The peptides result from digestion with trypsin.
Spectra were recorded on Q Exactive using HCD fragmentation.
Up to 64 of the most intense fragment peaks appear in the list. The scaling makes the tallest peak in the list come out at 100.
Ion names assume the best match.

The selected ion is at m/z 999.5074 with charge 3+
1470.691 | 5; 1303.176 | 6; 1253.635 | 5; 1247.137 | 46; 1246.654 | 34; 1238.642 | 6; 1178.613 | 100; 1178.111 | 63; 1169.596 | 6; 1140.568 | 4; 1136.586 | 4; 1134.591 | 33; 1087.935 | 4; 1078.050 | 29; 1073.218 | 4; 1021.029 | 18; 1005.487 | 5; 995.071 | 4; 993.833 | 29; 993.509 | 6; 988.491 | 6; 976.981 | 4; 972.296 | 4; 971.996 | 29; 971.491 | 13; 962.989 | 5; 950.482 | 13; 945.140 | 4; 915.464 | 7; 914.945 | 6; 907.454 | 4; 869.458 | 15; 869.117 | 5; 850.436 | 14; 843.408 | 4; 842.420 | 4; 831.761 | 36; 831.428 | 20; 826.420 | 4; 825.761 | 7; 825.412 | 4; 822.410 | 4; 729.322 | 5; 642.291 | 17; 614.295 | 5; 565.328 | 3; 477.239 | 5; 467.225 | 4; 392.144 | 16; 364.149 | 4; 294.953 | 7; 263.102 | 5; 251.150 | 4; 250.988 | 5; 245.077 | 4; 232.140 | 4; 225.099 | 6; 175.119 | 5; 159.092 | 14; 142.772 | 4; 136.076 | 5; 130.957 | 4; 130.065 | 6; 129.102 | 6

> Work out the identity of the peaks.
175.12 is y1 | 232.14 is y2 | 850.44 is y14²⁺ | 914.95 is y15²⁺ | 971.49 is y16²⁺ | 1021.03 is y17²⁺ | 1078.05 is y18²⁺ | 1134.59 is y19²⁺ | 1178.11 is y20²⁺ | 1246.65 is y21²⁺ | 1303.18 is y22²⁺ | 869.12 is y22³⁺ | 950.48 is y24³⁺ | 263.10 is b2 | 392.14 is b3 | 642.29 is b5 | 729.32 is b6 | 1253.64 is y10-NH3 | 962.99 is y16-NH3²⁺ | 1169.60 is y20-NH3²⁺ | 364.15 is a3 | 614.30 is a5 | 993.51 is p-H2O³⁺ | 993.83 is p-NH3³⁺ | 225.10 is internal-HS | 245.08 is internal-N(+0.98)E | 251.15 is internal-IH | 467.23 is internal-EIHS | 136.08 is Y immonium | 159.09 is W immonium | 869.46 is y22³⁺+i | 1178.61 is y20²⁺+i

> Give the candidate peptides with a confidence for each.
FN(+0.98)EIHSLNVLEGSWVLYELSNYRGR - 0.98